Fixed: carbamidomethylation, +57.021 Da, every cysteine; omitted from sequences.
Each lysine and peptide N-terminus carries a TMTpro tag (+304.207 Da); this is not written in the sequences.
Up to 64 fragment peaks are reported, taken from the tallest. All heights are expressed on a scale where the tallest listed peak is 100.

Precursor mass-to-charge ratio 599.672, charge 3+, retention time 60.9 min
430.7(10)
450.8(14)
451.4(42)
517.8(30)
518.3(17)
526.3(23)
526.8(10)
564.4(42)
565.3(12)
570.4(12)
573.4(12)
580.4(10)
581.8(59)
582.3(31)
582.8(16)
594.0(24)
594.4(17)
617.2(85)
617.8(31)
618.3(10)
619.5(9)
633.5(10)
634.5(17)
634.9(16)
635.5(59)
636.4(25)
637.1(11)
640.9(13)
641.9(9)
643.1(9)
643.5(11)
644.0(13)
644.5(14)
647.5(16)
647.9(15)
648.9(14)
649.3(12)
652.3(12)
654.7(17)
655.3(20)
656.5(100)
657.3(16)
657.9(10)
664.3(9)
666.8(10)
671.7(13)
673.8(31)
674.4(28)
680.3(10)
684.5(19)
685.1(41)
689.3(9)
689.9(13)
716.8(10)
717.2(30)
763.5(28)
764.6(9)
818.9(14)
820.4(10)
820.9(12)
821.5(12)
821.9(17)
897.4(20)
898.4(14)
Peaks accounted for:
451.4: y1
564.4: y2
635.5: y3
763.5: y4
450.8: y5++
580.4: y7++
897.4: b5
517.8: b6++
581.8: b7++
617.2: b8++
673.8: b9++
565.3: y2 iso1
636.4: y3 iso1
764.6: y4 iso1
898.4: b5 iso1
Peptide matches:
#1 DFACVHQALK - 99%
Molecular formula: C68[13C]14H131N17[15N]4O21S; Calculated monoisotopic mass: 1795.9900 Da; Explained intensity: 36%; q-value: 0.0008; Precursor neutral mass: 1795.994 Da; Residues the ladder does not order: D1-A3, C4-V5

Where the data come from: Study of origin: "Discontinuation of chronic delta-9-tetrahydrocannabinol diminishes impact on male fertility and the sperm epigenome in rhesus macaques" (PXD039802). Sample origin: Macaca mulatta. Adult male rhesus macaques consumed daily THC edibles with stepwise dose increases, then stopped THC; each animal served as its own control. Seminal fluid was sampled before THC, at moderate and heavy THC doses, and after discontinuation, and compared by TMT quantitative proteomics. The sample: run type: fraction series; material: seminal fluid; mixed conditions: pre-THC, moderate THC, heavy THC and post-discontinuation samples plus pooled reference. Protease for the digest: trypsin. The data come from Orbitrap Fusion. Fragment masses are of low resolution, good to about 0.5 m/z.